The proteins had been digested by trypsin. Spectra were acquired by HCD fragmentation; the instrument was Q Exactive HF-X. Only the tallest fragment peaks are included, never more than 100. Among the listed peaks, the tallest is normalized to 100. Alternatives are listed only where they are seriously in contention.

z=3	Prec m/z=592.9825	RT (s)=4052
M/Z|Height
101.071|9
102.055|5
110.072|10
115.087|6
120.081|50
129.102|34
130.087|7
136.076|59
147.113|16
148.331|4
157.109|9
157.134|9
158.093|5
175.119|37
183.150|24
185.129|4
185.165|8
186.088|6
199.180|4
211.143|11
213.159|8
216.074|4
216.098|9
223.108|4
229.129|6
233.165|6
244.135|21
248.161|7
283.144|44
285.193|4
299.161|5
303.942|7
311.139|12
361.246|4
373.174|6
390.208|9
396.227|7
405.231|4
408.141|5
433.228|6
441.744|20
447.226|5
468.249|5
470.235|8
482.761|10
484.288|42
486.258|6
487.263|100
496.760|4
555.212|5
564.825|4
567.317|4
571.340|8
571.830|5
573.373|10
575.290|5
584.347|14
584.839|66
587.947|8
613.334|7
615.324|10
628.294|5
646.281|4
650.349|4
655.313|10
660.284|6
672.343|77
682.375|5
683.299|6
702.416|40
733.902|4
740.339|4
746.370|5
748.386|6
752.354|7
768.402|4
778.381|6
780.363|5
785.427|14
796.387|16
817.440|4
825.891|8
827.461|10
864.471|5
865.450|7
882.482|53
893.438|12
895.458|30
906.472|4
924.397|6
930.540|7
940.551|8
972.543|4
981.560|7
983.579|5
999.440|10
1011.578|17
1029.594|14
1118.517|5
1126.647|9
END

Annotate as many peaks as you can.
101.07 -> Q immonium; 102.06 -> E immonium; 120.08 -> F immonium; 136.08 -> Y immonium; 157.11 -> y(1)-18; 158.09 -> y(1)-17; 175.12 -> y(1); 183.15 -> int. PI-28; 185.17 -> int. IV-28; 186.09 -> int. GQ; 211.14 -> int. PI; 213.16 -> int. IV; 216.10 -> int. SQ; 244.14 -> y(4)(2+); 283.14 -> a(2); 299.16 -> y(5)-18(2+); 311.14 -> b(2); 373.17 -> int. EDK; 390.21 -> y(3); 396.23 -> int. PIGQ; 408.14 -> int. YED; 433.23 -> y(8)-17(2+); 441.74 -> y(8)(2+); 470.24 -> y(4)-17; 482.76 -> y(9)-17(2+); 486.26 -> int. EDKI; 487.26 -> y(4); 496.76 -> b(8)(2+); 555.21 -> b(4); 615.32 -> y(5); 655.31 -> y(6)-17; 672.34 -> y(6); 683.30 -> b(5); 733.90 -> y(13)(2+); 768.40 -> y(7)-17; 778.38 -> b(6)-18; 785.43 -> y(7); 796.39 -> b(6); 864.47 -> y(8)-18; 865.45 -> y(8)-17; 882.48 -> y(8); 895.46 -> b(7); 981.56 -> y(9)

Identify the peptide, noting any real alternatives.
FYEDKIVPIGQPSQR (confidence 99%)
Likely co-fragmented peptide: RVLDELTLAR, charge 2, m/z 593.35; its peaks: 484.29 -> b(4); 573.37 -> y(5); 613.33 -> b(5); 702.42 -> y(6); 817.44 -> y(7); 827.46 -> b(7); 940.55 -> b(8); 1011.58 -> b(9); 1029.59 -> y(9)